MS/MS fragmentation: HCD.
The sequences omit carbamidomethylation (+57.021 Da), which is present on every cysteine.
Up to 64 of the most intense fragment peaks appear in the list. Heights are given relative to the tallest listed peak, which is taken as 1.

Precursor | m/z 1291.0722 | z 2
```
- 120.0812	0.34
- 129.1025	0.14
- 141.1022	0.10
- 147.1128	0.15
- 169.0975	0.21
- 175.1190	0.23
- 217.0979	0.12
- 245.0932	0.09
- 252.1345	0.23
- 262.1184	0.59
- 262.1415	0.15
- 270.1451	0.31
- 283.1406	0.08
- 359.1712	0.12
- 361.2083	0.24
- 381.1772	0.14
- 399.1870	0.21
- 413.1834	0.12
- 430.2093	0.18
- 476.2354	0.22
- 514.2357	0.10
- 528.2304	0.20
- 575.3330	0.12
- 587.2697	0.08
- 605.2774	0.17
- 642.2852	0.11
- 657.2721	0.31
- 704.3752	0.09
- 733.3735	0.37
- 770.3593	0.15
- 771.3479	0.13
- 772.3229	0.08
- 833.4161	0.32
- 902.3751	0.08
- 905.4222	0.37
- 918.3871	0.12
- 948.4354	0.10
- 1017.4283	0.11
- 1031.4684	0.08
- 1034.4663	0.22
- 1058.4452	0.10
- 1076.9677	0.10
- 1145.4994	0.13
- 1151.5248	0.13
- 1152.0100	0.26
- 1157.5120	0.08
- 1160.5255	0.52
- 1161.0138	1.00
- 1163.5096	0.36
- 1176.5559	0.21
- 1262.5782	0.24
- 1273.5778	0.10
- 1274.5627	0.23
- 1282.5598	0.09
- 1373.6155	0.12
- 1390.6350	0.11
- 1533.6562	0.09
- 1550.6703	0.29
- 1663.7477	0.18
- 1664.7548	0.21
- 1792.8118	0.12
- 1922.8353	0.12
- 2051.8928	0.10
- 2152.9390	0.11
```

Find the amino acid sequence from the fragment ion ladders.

The precursor is at m/z 1291.0722, its charge is 2+, and its neutral mass is 2580.130 Da.

For the y series, read from the C-terminus and start from water plus a proton (19.018):
y1 147.1128: +128.0950 = K
y2 262.1415: +115.0287 = D
y3 361.2083: +99.0668 = V
y4 476.2354: +115.0271 = D
y5 605.2774: +129.0420 = E
y6 733.3735: +128.0961 = K
y8 905.4222: +172.0487 = a gap that may be D + G (this step gives no order)
y9 1034.4663: +129.0441 = E
y10 1163.5096: +129.0433 = E
y11 1262.5782: +99.0686 = V
y12 1390.6350: +128.0568 = Q
y13 1550.6703: +160.0353 = C(+57.02)
y14 1663.7477: +113.0774 = L/I
MH+ exceeds the last y ion by 917.39, corresponding to an open gap

From a start of one proton (1.007), the b ions read from the N-terminal end:
b2 262.1184: +261.1111 = a gap that may be F + N (this step gives no order)
b3 359.1712: +97.0528 = P
b4 430.2093: +71.0381 = A
b ion 918.3871: +488.1778 = an open gap
b ion 1031.4684: +113.0813 = L/I

Result: <261.1111>PA<488.1778>LCQVEE<172.0487>KEDVDK, incomplete where a mass is shown. Any L could be I.

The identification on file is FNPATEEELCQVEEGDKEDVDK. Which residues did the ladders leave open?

FN weighs 261.111, for the gap of 261.1111.
TEEE weighs 488.175, for the gap of 488.1778.
GD weighs 172.048, for the gap of 172.0487.
Whole peptide: calculated 2580.117 Da, measured 2580.130.

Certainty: 0.99
Assignments: y(1) at 147.1128, y(2) at 262.1415, y(3) at 361.2083, y(4) at 476.2354, y(5) at 605.2774, y(6) at 733.3735, y(8) at 905.4222, y(9) at 1034.4663, y(10) at 1163.5096, y(11) at 1262.5782, y(12) at 1390.6350, y(13) at 1550.6703, y(14) at 1663.7477, b(2) at 262.1184, b(3) at 359.1712, b(4) at 430.2093, b(8) at 918.3871, b(9) at 1031.4684, y(1)-18 at 129.1025, y(5)-18 at 587.2697, y(9)-17 at 1017.4283, y(10)-18 at 1145.4994, y(12)-17 at 1373.6155, y(20)-17^2 at 1152.0100, b(2)-17 at 245.0932, b(4)-17 at 413.1834, b(5)-17 at 514.2357, b(6)-18 at 642.2852, b(7)-17 at 772.3229, prec-17^2 at 1282.5598, int(PA-28) at 141.1022, int(PA) at 169.0975, int(PAT-18) at 252.1345, int(PAT) at 270.1451, int(NPA) at 283.1406, int(PATE) at 399.1870, int(PATEE) at 528.2304, int(PATEEE) at 657.2721, immonium F at 120.0812, y(14)+i at 1664.7548